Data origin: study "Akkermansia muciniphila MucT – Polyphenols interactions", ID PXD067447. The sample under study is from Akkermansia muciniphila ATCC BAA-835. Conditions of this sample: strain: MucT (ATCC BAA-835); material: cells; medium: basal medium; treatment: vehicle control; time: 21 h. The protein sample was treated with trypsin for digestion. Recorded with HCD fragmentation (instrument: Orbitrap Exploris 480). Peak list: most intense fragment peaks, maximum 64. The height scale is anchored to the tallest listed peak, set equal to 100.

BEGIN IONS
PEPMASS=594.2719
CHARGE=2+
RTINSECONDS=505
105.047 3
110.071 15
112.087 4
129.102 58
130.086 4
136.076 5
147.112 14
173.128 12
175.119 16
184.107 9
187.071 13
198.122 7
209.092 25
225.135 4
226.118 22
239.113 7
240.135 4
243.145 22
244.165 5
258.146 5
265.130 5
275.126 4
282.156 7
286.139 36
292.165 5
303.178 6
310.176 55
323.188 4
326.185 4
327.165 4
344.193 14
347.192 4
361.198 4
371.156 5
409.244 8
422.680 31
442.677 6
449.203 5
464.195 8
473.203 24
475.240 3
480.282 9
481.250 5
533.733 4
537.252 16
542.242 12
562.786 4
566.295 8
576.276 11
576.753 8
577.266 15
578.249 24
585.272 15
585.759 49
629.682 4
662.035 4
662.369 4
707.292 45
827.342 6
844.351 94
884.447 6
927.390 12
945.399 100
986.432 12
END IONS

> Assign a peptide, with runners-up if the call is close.
#1 NKTHECNWR	99%

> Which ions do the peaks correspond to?
y1 +R = 175.119, y2 +W = 361.198, y3 +N = 475.240, y4 +C = 578.249, y5 +E = 707.292, y6 +H = 844.351, y6^2+ = 422.680, y7 +T = 945.399, y7^2+ = 473.203, y8^2+ +K = 537.252, b2 +NK = 243.145, b3 +T = 344.193, b4 +H = 481.250, b7 +ECN = 827.342, y7-H2O = 927.390, y7-H2O^2+ = 464.195, b2-H2O = 225.135, b2-NH3 = 226.118, b3-H2O = 326.185, b3-NH3 = 327.165, parent-H2O^2+ = 585.272, parent-NH3^2+ = 585.759, int TH = 239.113, imm(H) = 110.071, imm(R-NH3) = 112.087

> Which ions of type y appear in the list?
y1, y2, y3, y4, y5, y6, y7 and y8.

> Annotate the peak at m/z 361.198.
The signal at m/z 361.198 corresponds to y2, namely the last 2 residues (WR), charge 1+.

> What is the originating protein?
HNH Cas9-type domain-containing protein (Amuc_2010, B2UP49), residues 1068 to 1076.